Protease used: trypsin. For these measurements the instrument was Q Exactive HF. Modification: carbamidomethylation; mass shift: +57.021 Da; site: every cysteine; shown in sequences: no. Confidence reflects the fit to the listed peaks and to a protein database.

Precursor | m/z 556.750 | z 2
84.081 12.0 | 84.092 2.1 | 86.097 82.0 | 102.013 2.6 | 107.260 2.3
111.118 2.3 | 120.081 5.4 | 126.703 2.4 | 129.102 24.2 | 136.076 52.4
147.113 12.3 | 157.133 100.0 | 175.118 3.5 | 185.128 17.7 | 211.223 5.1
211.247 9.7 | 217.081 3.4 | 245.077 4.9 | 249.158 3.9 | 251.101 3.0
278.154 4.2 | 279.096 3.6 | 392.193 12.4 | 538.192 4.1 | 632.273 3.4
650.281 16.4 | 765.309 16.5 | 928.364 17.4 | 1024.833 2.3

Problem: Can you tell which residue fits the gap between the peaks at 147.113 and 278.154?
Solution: The separation is 131.041, consistent with methionine (M) at residue mass 131.040.

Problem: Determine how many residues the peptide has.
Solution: Residues: 9.

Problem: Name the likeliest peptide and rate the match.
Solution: AIYDEENMK (confidence 0.99)

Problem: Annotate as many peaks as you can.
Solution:
147.11	y1
278.15	y2
392.19	y3
650.28	y5
765.31	y6
928.36	y7
185.13	b2
129.10	y1-H2O
632.27	y5-H2O
157.13	a2
217.08	internal DE-CO
245.08	internal DE
251.10	internal YD-CO
279.10	internal YD
84.08	K-NH3 immonium
86.10	L/I immonium
136.08	Y immonium